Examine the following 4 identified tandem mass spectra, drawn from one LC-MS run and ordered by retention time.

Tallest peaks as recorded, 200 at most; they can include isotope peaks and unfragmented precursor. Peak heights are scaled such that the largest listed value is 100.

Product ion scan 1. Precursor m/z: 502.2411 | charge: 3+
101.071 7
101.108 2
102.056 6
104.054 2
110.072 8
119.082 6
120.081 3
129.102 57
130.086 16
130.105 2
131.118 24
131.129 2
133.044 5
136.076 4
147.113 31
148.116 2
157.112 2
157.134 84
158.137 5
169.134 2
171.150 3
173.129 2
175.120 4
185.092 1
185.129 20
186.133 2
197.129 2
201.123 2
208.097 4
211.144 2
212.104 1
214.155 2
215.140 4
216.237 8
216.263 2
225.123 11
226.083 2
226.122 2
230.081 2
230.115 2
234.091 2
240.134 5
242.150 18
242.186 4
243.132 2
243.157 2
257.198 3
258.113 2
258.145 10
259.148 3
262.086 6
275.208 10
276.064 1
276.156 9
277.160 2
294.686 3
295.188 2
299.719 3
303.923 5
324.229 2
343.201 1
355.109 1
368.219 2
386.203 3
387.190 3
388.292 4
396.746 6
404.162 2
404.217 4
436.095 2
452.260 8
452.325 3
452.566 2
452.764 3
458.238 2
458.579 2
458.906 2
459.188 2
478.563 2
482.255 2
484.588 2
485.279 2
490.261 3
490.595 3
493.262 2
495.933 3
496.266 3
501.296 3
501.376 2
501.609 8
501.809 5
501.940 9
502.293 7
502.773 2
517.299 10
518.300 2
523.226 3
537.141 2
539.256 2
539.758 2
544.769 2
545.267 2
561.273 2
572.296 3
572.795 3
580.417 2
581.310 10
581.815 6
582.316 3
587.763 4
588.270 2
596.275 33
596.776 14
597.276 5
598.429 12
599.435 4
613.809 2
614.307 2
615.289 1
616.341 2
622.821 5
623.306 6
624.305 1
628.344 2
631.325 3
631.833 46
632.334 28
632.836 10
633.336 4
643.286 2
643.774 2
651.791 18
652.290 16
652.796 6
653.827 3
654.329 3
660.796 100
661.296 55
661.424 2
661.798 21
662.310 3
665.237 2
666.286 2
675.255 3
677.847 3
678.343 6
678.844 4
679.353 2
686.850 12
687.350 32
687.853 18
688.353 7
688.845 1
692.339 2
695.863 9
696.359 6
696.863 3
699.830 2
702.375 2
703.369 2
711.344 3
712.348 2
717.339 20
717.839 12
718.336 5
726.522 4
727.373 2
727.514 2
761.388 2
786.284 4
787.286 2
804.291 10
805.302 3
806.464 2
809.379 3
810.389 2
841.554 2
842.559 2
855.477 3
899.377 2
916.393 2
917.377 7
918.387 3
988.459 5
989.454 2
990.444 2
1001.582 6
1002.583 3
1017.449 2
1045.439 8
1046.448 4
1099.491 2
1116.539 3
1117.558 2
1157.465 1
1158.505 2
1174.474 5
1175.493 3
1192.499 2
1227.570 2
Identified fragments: {"101.071": "immonium Q", "101.108": "immonium K", "102.056": "immonium E", "129.102": "y1-H2O", "130.086": "y1-NH3", "130.105": "y1-H2O isotope", "133.044": "immonium C(cam)", "147.113": "y1", "148.116": "y1 isotope", "157.134": "a2", "158.137": "a2 isotope", "185.129": "b2", "186.133": "b2 isotope", "215.140": "int(LE-CO)", "225.123": "int(LE-H2O)", "243.132": "int(LE)", "258.145": "y2-H2O", "259.148": "y2-H2O isotope", "276.156": "y2", "277.160": "y2 isotope", "386.203": "y3-H2O", "387.190": "y3-NH3", "404.217": "y3", "478.563": "y11^3+", "517.299": "y4", "518.300": "y4 isotope", "539.256": "y8^2+", "539.758": "y8^2+ isotope", "587.763": "y9-NH3^2+", "588.270": "y9-NH3^2+ isotope", "596.275": "y9^2+", "596.776": "y9^2+ isotope", "597.276": "y9^2+ 2nd isotope", "615.289": "b10^2+", "651.791": "y10-H2O^2+", "652.290": "y10-H2O^2+ isotope", "652.796": "y10-H2O^2+ 2nd isotope", "660.796": "y10^2+", "661.296": "y10^2+ isotope", "661.798": "y10^2+ 2nd isotope", "717.339": "y11^2+", "717.839": "y11^2+ isotope", "718.336": "y11^2+ 2nd isotope"}
Top hit: ALENC[+57.0215]REDLQEK [0.99]
Observed mass: 1503.701 Da
Likely co-fragmented peptide: LQTC[+57.0215]C[+57.0215]DKPLLKK (3+), giving b2 242.150, y2 275.208, b3 343.201, y3 388.292, y4 501.376, y5 598.429, y6 726.522, y7 841.554, y8 1001.582

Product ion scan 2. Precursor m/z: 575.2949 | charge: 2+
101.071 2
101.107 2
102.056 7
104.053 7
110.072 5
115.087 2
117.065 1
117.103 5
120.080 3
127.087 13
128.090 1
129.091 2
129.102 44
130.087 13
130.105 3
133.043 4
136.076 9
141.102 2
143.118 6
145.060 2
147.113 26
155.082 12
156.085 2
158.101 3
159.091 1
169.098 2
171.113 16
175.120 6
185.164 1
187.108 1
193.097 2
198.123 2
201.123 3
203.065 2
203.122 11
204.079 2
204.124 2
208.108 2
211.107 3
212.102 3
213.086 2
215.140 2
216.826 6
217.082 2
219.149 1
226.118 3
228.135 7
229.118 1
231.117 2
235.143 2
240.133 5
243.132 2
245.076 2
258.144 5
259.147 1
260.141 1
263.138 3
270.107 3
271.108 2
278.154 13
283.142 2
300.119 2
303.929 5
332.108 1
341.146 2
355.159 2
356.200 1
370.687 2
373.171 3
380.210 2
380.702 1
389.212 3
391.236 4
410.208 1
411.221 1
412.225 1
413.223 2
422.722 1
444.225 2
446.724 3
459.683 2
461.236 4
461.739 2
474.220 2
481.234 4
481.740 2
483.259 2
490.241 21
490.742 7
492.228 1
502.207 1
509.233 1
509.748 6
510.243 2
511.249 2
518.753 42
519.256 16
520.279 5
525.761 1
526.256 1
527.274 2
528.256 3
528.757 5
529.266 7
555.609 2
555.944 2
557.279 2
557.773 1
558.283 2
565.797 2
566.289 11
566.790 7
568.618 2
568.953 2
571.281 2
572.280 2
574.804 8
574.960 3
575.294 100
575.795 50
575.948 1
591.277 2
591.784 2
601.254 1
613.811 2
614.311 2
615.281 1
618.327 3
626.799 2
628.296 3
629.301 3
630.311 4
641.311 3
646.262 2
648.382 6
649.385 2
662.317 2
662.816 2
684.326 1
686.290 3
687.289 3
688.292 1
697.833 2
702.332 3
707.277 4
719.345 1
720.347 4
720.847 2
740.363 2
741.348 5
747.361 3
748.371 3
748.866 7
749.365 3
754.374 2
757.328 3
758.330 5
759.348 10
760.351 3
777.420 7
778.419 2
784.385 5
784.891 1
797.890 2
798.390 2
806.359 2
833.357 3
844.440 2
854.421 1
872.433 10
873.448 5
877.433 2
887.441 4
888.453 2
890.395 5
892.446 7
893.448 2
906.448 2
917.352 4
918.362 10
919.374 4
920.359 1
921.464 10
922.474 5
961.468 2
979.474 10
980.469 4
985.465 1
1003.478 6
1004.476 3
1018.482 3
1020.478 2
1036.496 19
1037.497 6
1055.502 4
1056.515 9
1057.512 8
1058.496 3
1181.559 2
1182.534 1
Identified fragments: {"101.107": "immonium K", "102.056": "immonium E", "104.053": "immonium M", "117.065": "int(GS-CO)", "129.102": "y1-H2O", "130.087": "y1-NH3", "130.105": "y1-H2O isotope", "143.118": "a2", "145.060": "int(GS)", "147.113": "y1", "171.113": "b2", "203.065": "int(SD)", "215.140": "int(EI-CO)", "217.082": "int(DE-CO)", "240.133": "b3-H2O", "243.132": "int(EI)", "245.076": "int(DE)", "258.144": "b3", "259.147": "b3 isotope", "260.141": "y2-H2O", "278.154": "y2", "332.108": "int(SDE)", "355.159": "b4-H2O", "373.171": "b4", "380.210": "y6-H2O^2+", "380.702": "y6-NH3^2+", "389.212": "y6^2+", "391.236": "y3", "446.724": "y7^2+", "474.220": "a5", "481.234": "y8-H2O^2+", "481.740": "y8-H2O^2+ isotope", "490.241": "y8^2+", "490.742": "y8^2+ isotope", "502.207": "b5", "509.748": "y9-H2O^2+", "510.243": "y9-NH3^2+", "518.753": "y9^2+", "519.256": "y9^2+ isotope", "520.279": "y4", "566.289": "precursor-H2O^2+", "566.790": "precursor-H2O^2+ isotope", "575.294": "precursor^2+", "575.795": "precursor^2+ isotope", "630.311": "b6", "648.382": "y5", "649.385": "y5 isotope", "741.348": "b7-H2O", "759.348": "b7", "760.351": "b7 isotope", "777.420": "y6", "778.419": "y6 isotope", "844.440": "a8", "854.421": "b8-H2O", "872.433": "b8", "892.446": "y7", "893.448": "y7 isotope", "961.468": "y8-H2O", "979.474": "y8", "980.469": "y8 isotope", "985.465": "b9-H2O", "1003.478": "b9", "1004.476": "b9 isotope", "1018.482": "y9-H2O", "1036.496": "y9", "1037.497": "y9 isotope"}
Top hit: LGSDEKEIMK [0.99]
Observed mass: 1148.575 Da

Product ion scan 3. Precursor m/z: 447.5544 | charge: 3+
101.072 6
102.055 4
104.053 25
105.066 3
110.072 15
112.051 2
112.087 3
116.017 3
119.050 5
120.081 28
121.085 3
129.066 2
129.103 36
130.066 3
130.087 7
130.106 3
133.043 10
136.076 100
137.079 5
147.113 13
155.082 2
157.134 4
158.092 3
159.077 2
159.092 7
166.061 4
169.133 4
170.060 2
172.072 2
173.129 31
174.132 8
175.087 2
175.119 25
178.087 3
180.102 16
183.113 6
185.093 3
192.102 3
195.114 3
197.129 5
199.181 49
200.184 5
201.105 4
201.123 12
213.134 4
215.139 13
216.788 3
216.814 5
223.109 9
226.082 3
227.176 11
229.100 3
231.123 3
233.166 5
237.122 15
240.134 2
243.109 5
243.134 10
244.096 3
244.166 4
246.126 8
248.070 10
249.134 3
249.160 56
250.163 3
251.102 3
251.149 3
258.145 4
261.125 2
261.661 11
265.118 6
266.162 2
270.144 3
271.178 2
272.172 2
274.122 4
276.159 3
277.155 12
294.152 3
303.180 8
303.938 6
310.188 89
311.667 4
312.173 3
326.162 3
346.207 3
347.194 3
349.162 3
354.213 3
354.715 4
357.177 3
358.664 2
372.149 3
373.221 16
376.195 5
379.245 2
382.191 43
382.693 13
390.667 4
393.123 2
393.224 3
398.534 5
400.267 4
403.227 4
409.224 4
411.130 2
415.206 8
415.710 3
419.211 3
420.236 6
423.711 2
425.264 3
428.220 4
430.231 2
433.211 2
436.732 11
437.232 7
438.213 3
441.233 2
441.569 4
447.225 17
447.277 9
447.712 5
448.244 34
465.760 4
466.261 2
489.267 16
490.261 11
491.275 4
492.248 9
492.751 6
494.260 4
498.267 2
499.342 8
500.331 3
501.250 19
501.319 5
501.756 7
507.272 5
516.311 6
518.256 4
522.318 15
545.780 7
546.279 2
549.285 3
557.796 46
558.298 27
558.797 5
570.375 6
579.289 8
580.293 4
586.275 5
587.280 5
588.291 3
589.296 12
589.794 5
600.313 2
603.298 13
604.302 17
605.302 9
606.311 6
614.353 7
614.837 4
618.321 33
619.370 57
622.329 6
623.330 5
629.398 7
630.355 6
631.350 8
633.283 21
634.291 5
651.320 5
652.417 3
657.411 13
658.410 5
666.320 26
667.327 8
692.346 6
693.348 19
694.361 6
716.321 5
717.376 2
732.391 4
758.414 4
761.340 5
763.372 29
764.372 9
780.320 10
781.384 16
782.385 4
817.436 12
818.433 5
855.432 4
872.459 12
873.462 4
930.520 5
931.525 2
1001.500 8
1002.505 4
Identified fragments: {"112.087": "immonium R-NH3", "129.103": "y1-H2O", "130.087": "y1-NH3", "130.106": "y1-H2O isotope", "133.043": "immonium C(cam)", "136.076": "immonium Y", "137.079": "immonium Y isotope", "147.113": "y1", "223.109": "a2", "244.166": "y2", "251.102": "b2", "393.123": "b3-H2O", "400.267": "y3", "409.224": "y7^2+", "411.130": "b3", "465.760": "y8^2+", "466.261": "y8^2+ isotope", "545.780": "y9^2+", "546.279": "y9^2+ isotope", "570.375": "y5", "589.296": "y10^2+", "589.794": "y10^2+ isotope", "657.411": "y6", "658.410": "y6 isotope", "817.436": "y7", "818.433": "y7 isotope", "930.520": "y8", "931.525": "y8 isotope"}
Top hit: YSC[+57.0215]LC[+57.0215]SAVRPK [0.90]
Observed mass: 1339.641 Da

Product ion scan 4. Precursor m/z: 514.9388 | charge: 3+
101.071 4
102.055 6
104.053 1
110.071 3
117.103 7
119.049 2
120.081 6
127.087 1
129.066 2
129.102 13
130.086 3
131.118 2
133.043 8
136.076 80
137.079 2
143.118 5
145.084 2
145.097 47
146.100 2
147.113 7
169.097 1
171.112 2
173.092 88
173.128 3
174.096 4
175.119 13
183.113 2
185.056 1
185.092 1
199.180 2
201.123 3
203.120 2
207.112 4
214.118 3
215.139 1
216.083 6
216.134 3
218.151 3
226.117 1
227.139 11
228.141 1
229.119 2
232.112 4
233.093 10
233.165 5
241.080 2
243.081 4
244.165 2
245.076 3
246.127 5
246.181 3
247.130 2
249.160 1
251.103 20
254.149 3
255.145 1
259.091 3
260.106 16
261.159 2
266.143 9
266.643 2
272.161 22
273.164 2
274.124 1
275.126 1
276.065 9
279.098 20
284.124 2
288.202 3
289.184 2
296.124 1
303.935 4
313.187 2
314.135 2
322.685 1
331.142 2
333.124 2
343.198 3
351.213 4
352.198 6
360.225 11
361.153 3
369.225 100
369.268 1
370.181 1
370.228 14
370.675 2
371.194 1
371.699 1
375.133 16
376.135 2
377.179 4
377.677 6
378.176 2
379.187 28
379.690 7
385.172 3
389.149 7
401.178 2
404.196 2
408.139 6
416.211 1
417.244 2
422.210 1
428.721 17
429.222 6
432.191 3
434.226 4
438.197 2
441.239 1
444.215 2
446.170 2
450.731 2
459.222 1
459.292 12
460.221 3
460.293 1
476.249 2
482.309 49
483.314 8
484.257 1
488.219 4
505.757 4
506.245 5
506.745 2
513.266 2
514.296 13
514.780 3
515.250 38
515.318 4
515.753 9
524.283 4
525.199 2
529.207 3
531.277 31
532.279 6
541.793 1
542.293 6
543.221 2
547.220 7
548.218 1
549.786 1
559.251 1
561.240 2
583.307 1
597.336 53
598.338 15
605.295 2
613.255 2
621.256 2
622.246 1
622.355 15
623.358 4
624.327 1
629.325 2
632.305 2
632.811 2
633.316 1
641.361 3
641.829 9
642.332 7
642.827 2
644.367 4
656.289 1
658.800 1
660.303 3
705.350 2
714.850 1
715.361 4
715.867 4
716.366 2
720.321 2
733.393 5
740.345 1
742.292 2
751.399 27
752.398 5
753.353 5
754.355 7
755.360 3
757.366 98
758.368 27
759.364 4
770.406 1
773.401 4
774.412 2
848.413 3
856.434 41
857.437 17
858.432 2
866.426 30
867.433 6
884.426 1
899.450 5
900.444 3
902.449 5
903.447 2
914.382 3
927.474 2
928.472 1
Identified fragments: {"102.055": "immonium E", "129.102": "y1-H2O", "130.086": "y1-NH3", "147.113": "y1", "201.123": "y2-NH3", "216.134": "b2", "218.151": "y2", "255.145": "b3-H2O", "266.143": "y5^2+", "266.643": "y5^2+ isotope", "322.685": "y6^2+", "352.198": "b4-H2O", "416.211": "y4-H2O", "434.226": "y4", "513.266": "y5-H2O", "514.296": "a6", "524.283": "b6-H2O", "531.277": "y5", "532.279": "y5 isotope", "542.293": "b6", "641.361": "b7", "644.367": "y6", "770.406": "b8", "773.401": "y7", "899.450": "b9", "902.449": "y8", "903.447": "y8 isotope"}
Top hit: SKGPATVEELPSEAK [0.90]
Observed mass: 1541.795 Da
Likely co-fragmented peptide: TAVC[+57.0215]DIPPR (2+), giving b2 173.092, y1 175.119, b3 272.161, y3 369.225, b4 432.191, y4 482.309, b5 547.220, y5 597.336, b6 660.303, y6 757.366, y7 856.434, y8 927.474

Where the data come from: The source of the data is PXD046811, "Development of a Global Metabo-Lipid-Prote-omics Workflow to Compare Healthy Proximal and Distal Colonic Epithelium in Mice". Sample source (organism): Mus musculus. Peptides were produced with trypsin as the protease. Fragmentation: HCD; instrument: Q Exactive HF-X.